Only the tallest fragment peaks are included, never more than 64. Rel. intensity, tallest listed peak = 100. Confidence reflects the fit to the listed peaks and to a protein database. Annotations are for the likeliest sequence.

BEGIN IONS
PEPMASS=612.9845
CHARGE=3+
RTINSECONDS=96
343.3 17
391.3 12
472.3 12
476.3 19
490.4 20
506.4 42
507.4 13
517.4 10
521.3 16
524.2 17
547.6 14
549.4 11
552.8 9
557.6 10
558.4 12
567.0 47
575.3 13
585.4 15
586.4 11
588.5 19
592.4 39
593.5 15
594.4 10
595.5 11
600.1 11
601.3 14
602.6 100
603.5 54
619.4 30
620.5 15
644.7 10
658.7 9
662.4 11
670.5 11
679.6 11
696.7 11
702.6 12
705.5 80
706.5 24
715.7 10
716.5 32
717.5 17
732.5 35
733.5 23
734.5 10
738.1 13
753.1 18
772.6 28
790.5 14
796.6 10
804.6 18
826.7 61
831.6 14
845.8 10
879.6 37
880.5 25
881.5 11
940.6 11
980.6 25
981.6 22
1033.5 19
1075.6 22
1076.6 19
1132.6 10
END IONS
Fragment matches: y4 (521.3), y5 +A (592.4), y6 +I (705.5), y7 +V (804.6), y10^2 +QDQ (588.5), y12^2 +DL (702.6), y13^2 +T (753.1), y14^2 +F (826.7), b5 (549.4), b6 +L (662.4), b7 +Q (790.5), b9 +DQ (1033.5), b9^2 (517.4), b10 +V (1132.6), b10^2 (567.0), b14^2 (772.6), y5+i (593.5), y6+i (706.5)
Proposed peptide: GQFTDLQDQVIANLFK (0.99)
PTMs: none
Formula: C83H129N21O26
Intensity explained: 34%
Order taken from the database: G1-Q2, D8-Q9, N13-L14, F15-K16

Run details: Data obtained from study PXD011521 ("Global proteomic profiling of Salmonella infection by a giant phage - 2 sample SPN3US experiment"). Digestion was done with trypsin. Spectrometer: LTQ Orbitrap Velos. Expect fragment mass errors of up to 0.5 m/z.